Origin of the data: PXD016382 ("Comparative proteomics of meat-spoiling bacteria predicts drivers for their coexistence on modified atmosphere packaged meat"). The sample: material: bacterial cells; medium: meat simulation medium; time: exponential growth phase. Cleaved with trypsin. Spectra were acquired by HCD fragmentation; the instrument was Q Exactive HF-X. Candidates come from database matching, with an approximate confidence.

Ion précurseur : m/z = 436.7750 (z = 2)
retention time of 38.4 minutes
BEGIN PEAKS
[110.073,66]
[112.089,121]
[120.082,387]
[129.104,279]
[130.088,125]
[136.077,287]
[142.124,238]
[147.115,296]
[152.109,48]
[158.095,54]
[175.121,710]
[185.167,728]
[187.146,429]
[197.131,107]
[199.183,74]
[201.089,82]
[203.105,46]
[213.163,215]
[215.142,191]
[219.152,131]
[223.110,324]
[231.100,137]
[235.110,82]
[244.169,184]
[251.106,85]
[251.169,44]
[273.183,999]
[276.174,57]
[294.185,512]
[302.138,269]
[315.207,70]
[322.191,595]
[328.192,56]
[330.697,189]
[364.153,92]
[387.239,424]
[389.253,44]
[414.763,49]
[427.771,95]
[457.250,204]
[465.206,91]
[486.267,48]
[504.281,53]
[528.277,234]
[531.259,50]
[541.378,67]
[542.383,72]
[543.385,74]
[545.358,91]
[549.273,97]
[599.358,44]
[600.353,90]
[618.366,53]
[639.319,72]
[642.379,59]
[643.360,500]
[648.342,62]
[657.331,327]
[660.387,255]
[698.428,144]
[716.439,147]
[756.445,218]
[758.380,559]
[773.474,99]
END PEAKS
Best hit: VLDTIRR
P(correct): 0.80
Other possibilities: other (prob. 0.20)
Peak labels:
ion	m/z
y1	175.121
y4	545.358
y4++	273.183
y5	660.387
y5++	330.697
y6	773.474
y6++	387.239
b2	213.163
b3	328.192
b6	698.428
y1-NH3	158.095
y5-H2O	642.379
y5-NH3	643.360
y6-NH3	756.445
a2	185.167
prec-H2O++	427.771
imm. R-NH3	112.089